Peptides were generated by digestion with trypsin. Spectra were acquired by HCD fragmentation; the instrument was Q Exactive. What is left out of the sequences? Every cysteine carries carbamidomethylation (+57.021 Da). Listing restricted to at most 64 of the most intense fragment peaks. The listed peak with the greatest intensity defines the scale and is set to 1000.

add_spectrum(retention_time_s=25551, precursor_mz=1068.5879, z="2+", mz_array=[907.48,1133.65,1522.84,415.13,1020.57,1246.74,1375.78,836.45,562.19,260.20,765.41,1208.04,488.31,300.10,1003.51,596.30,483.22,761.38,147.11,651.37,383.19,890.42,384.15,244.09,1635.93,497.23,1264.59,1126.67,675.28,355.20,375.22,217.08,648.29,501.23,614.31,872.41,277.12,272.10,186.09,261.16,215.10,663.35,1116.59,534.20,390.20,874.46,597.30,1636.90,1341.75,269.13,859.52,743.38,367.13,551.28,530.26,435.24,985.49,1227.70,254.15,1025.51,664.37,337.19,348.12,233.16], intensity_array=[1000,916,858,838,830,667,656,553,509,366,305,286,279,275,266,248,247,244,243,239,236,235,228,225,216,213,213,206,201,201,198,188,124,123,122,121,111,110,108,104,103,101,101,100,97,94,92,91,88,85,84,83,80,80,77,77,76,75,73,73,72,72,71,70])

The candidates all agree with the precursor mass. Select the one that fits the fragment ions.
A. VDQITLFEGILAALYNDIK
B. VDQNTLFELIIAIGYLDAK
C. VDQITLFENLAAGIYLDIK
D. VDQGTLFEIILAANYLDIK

D, peptide VDQGTLFEIILAANYLDIK.

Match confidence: secure, 99%
Identified fragments:
  907.48 y8
  1133.65 y10
  1522.84 y13
  1020.57 y9
  1246.74 y11
  1375.78 y12
  836.45 y7
  260.20 y2
  765.41 y6
  488.31 y4
  1003.51 b9
  596.30 b6-H2O
  483.22 b5-H2O
  761.38 b7
  147.11 y1
  651.37 y5
  890.42 b8
  244.09 int DQ
  1635.93 y14
  375.22 y3
  501.23 b5
  614.31 b6
  872.41 b8-H2O
  277.12 int FE
  186.09 int QG
  261.16 int LF
  215.10 b2
  1116.59 b10
  390.20 int LFE
  743.38 b7-H2O
  985.49 b9-H2O
  233.16 int LF-CO